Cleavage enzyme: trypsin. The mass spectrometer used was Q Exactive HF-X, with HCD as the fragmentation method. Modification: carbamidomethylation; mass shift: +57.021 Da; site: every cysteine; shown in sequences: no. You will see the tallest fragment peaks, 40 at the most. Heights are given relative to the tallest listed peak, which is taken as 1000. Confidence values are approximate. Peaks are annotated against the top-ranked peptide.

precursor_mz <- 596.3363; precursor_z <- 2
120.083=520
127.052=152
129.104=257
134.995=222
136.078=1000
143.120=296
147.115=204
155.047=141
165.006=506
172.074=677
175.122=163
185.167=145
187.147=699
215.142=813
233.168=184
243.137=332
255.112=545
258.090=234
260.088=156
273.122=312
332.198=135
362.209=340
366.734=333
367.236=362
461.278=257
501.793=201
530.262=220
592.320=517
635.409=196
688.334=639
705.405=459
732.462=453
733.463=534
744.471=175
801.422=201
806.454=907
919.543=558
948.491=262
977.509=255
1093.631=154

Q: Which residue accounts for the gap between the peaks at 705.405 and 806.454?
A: Here the gap is 101.049, a match for threonine (T) with its residue mass of 101.048.

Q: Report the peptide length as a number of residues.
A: The peptide has 12 residues.

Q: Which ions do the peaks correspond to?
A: 147.12 y1 +K; 362.21 y4 +GGT; 461.28 y5 +V; 592.32 y6 +M; 705.41 y7 +I; 806.45 y8 +T; 919.54 y9 +L; 172.07 b2 +NG; 273.12 b3 +T; 129.10 y1-H2O; 501.79 y10-H2O^2; 155.05 b2-NH3; 255.11 b3-H2O

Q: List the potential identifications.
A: NGTLTIMVGGTK
Confidence in the match: 0.90